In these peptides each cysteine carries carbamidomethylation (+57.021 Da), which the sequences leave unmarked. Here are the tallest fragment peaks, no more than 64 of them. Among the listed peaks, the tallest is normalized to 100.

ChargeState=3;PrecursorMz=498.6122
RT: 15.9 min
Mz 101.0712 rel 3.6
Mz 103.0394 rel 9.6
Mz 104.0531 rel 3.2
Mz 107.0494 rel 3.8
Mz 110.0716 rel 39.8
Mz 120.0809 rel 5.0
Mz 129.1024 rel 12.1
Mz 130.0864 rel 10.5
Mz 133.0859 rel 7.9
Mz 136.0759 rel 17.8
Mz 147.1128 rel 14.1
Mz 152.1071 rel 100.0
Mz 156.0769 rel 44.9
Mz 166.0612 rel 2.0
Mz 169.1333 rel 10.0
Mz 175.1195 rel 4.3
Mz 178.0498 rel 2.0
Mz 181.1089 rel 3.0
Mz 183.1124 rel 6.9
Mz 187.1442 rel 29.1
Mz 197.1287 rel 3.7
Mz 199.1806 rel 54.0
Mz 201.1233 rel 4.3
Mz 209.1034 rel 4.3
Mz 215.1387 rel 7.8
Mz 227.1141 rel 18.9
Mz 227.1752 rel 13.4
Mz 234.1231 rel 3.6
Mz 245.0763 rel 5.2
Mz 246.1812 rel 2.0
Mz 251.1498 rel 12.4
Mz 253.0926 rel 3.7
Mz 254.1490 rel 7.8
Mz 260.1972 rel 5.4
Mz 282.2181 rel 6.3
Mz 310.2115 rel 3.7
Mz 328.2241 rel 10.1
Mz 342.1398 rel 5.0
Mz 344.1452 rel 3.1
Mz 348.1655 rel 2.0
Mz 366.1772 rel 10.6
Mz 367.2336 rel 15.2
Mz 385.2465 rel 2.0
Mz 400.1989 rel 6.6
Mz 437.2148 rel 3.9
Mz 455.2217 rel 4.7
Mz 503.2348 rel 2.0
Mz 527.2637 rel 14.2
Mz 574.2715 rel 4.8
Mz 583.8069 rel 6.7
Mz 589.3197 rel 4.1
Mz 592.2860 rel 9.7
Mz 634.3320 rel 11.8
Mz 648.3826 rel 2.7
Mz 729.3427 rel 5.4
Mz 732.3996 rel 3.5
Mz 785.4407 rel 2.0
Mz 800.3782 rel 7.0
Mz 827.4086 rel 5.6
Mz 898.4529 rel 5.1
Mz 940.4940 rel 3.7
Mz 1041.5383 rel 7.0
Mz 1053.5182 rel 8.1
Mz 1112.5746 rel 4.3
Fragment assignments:
y1 156.08
y2 227.11
y3 342.14
y4 455.22
y5 592.29
y6 729.34
y7 800.38
y9 1053.52
y9 2+ 527.26
y10 2+ 583.81
y11 2+ 634.33
b2 227.18
b3 328.22
y2-H2O 209.10
y4-H2O 437.21
y5-H2O 574.27
b3-H2O 310.21
a2 199.18
internal IT-CO 187.14
internal IT-H2O 197.13
internal IT 215.14
internal HL 251.15
internal GK(+68.03) 254.15
internal HLD 366.18
internal LGK(+68.03) 367.23
internal ITLG 385.25
internal HHLD 503.23
H immonium 110.07
Peptide call: LITLGK(+68.03)AHHLDAH
Chance of being right: 90%
Close rivals: n/a
Modifications: crotonylation on K6 | Precursor mass error: -0.2 ppm | Explained intensity: 55% | Cleavages seen: 10 of 12 | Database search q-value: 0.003 | Taxon: Escherichia coli

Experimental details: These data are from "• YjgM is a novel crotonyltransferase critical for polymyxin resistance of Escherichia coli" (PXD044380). In terms of species, the sample is from Escherichia coli. Conditions of this sample: material: whole-cell protein; genotype: wild type; extract: crotonyl-lysine peptide enrichment. Proteins were digested with trypsin. The instrument in this experiment was Q Exactive; ions were fragmented by HCD.